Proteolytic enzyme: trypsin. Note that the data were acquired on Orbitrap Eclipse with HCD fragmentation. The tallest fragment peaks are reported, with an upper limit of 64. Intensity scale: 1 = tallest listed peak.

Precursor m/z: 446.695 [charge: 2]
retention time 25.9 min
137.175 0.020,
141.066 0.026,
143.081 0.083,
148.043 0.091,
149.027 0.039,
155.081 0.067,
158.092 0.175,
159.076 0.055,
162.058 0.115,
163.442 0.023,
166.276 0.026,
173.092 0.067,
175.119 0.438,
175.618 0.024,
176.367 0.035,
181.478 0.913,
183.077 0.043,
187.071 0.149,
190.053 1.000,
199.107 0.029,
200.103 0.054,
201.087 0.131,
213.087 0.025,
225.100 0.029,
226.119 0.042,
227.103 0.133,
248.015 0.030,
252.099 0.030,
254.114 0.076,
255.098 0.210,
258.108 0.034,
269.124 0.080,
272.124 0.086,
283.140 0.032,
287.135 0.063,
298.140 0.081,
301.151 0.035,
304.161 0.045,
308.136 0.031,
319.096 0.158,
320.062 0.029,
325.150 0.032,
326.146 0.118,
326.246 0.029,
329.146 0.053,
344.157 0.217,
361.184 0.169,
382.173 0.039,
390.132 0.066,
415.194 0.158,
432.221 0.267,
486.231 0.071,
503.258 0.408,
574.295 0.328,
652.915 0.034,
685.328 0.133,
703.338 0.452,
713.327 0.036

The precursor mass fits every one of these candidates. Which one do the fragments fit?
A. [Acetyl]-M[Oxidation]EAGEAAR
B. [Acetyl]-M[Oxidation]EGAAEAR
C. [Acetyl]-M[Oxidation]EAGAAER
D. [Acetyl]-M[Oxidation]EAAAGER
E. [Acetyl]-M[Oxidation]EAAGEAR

D: [Acetyl]-M[Oxidation]EAAAGER. Matches (b and y ions) = 7 for A, 5 for B, 8 for C, 10 for D and 8 for E.

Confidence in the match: very strong
Peak annotations:
175.119: y1
304.161: y2
361.184: y3
432.221: y4
503.258: y5
574.295: y6
703.338: y7
190.053: b1
319.096: b2
390.132: b3
158.092: y1-NH3
287.135: y2-NH3
344.157: y3-NH3
415.194: y4-NH3
486.231: y5-NH3
685.328: y7-H2O
255.098: b2-CH4SO
162.058: a1
143.081: int AA
159.076: int GE-CO
173.092: int EA-CO
183.077: int EA-H2O
187.071: int GE
200.103: int AAG
201.087: int EA
254.114: int EAA-H2O
258.108: int AGE
272.124: int EAA
329.146: int AAGE